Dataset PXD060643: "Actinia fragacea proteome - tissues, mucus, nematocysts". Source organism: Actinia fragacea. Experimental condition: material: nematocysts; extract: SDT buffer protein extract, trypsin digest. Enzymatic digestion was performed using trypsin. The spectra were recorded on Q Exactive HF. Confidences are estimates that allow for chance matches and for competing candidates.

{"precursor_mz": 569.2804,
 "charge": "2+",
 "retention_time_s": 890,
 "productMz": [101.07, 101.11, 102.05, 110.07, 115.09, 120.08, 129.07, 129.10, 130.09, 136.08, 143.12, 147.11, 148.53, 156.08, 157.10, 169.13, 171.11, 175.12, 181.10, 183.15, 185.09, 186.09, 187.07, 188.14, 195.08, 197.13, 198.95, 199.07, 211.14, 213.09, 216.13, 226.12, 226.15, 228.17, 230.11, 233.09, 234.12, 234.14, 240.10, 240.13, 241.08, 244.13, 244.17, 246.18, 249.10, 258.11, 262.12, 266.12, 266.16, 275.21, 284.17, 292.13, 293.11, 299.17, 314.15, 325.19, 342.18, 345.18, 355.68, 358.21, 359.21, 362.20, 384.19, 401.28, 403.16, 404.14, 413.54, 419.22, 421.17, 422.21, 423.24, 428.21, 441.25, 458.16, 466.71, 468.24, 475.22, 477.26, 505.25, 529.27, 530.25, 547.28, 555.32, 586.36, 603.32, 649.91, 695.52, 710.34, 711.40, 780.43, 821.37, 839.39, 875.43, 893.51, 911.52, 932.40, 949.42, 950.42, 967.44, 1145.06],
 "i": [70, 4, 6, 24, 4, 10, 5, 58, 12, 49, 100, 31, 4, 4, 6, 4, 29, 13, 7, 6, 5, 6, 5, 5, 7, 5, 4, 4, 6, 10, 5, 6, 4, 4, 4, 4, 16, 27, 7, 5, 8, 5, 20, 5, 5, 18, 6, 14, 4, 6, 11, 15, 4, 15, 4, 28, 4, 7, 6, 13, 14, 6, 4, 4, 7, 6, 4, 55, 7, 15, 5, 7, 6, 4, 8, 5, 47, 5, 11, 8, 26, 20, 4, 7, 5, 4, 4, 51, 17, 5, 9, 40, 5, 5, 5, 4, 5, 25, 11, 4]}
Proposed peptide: GLQEYQGQSK (confidence 0.99)
Modified residues: none
Chemical formula: C48H76N14O18
Calculated monoisotopic mass: 1136.5462 Da
Error: +0.0 ppm
Stretches of unproven order: G1-L2
What each peak is: a2+ at 143.12; immonium Q at 101.07; y1-H2O+ at 129.10; y4+ at 419.22; y6+ at 710.34; immonium Y at 136.08; y8-H2O++ at 475.22; y7+ at 839.39; y1+ at 147.11; b2+ at 171.11; y2+ at 234.14; y5-NH3+ at 530.25; y8-NH3+ at 950.42; y5+ at 547.28; internal-QE at 258.11; internal-YQ at 292.13; b3+ at 299.17; y1-NH3+ at 130.09; y8+ at 967.44; y7-H2O+ at 821.37; y5-H2O+ at 529.27; b4+ at 428.21; y3-NH3+ at 345.18; internal-QE-H2O at 240.10; internal-QEY-H2O at 403.16; internal-QEY at 421.17; y3+ at 362.20; y6++ at 355.68; immonium E at 102.05; internal-QG at 186.09; y2-H2O+ at 216.13; internal-EY at 293.11; internal-QGQ at 314.15; internal-QE-CO at 230.11; immonium K at 101.11